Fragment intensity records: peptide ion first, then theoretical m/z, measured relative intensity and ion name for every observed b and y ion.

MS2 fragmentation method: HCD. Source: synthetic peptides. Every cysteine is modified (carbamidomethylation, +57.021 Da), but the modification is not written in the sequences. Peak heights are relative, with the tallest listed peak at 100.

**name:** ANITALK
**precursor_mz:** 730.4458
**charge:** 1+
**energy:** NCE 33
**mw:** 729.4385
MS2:
147.113 [35%] <y1>
186.087 [100%] <b2>
260.197 [58%] <y2>
299.171 [53%] <b3>
331.234 [76%] <y3>
400.219 [57%] <b4>
432.282 [90%] <y4>
471.256 [73%] <b5>
545.366 [33%] <y5>
584.340 [23%] <b6>
659.409 [8%] <y6>
//

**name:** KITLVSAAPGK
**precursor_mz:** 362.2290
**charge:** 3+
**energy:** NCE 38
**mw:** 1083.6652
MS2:
147.113 [18%] <y1>
151.097 [4%] <y3 2+>
204.134 [44%] <y2>
242.186 [5%] <b2>
301.187 [100%] <y3>
343.234 [6%] <b3>
372.224 [17%] <y4>
443.261 [4%] <y5>
456.318 [14%] <b4>
530.293 [7%] <y6>
555.386 [1%] <b5>
//

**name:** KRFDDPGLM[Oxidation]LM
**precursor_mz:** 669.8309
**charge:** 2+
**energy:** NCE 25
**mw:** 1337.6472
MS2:
150.058 [2%] <y1>
263.142 [12%] <y2>
285.203 [2%] <b2>
410.178 [12%] <y3>
465.246 [8%] <b8 2+>
523.262 [3%] <y4>
538.763 [73%] <b9 2+>
547.299 [13%] <b4>
595.305 [66%] <b10 2+>
662.326 [100%] <b5>
677.336 [70%] <y6>
759.378 [2%] <b6>
792.363 [7%] <y7>
816.400 [5%] <b7>
929.484 [21%] <b8>
1076.519 [17%] <b9>
1189.603 [1%] <b10>
//

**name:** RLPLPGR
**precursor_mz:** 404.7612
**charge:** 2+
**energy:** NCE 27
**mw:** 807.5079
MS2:
175.119 [48%] <y1>
270.192 [18%] <b2>
326.711 [1%] <y6 2+>
329.193 [23%] <y3>
442.277 [4%] <y4>
480.329 [75%] <b4>
539.330 [100%] <y5>
577.382 [1%] <b5>
634.404 [36%] <b6>
652.414 [62%] <y6>
//

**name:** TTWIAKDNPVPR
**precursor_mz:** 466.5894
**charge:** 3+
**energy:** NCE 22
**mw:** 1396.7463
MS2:
203.103 [22%] <b2>
234.650 [3%] <y4 2+>
272.172 [8%] <y2>
389.182 [2%] <b3>
413.233 [3%] <y7 2+>
448.751 [17%] <y8 2+>
468.293 [5%] <y4>
502.266 [1%] <b4>
505.293 [27%] <y9 2+>
582.336 [1%] <y5>
598.333 [100%] <y10 2+>
648.857 [4%] <y11 2+>
697.363 [2%] <y6>
896.495 [3%] <y8>
930.468 [2%] <b8>
//

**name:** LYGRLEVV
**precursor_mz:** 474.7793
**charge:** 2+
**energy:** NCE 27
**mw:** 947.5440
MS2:
118.086 [32%] <y1>
217.155 [12%] <y2>
277.155 [11%] <b2>
366.706 [10%] <b6 2+>
416.240 [6%] <b7 2+>
418.237 [2%] <y7 2+>
490.277 [2%] <b4>
603.361 [2%] <b5>
672.404 [100%] <y6>
732.404 [56%] <b6>
831.472 [47%] <b7>
835.467 [69%] <y7>
//